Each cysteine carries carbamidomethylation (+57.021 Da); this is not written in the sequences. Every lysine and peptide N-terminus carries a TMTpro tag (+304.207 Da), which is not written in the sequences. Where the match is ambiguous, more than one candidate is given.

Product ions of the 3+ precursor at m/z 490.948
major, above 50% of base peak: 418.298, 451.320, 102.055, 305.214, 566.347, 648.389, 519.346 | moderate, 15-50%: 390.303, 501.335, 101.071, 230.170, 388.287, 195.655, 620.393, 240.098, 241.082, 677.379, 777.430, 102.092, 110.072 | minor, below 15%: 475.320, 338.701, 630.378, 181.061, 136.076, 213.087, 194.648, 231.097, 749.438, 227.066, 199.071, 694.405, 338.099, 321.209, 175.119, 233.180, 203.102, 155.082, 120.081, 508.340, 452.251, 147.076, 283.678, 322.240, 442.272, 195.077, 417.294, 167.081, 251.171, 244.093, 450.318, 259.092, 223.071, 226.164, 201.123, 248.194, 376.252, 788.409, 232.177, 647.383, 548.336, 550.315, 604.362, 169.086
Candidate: ITEEQDK, 0.95
Chemical formula: C51[13C]14H109N11[15N]4O22 | Theoretical neutral mass: 1469.8223 Da | Share of listed intensity explained: 71% | Bonds covered: 6 of 6 | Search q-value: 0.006 | Protein match: Protein AHNAK2 (AHNAK2, Q8IVF2) | Residues: 565-571 | Measured neutral mass: 1469.822 Da | Stretches of unproven order: none
Peak assignments:
101.071,imm. Q
102.055,imm. E
203.102,internal TE-CO
213.087,internal TE-H2O
226.164,y1++
231.097,internal TE
241.082,internal EE-H2O
244.093,internal QD
259.092,internal EE
283.678,y2++
305.214,cleaved tag
338.701,y3-H2O++
390.303,a1+
418.298,b1+
451.320,y1+
501.335,b2-H2O+
519.346,b2+
548.336,y2-H2O+
566.347,y2+
620.393,a3+
630.378,b3-H2O+
648.389,b3+
677.379,y3-NH3+
694.405,y3+
749.438,a4+
777.430,b4+

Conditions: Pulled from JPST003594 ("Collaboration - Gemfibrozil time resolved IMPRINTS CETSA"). The sample under study is from Homo sapiens. Enzyme used for proteolysis: trypsin. Precursors were fragmented using HCD; instrument: Q Exactive.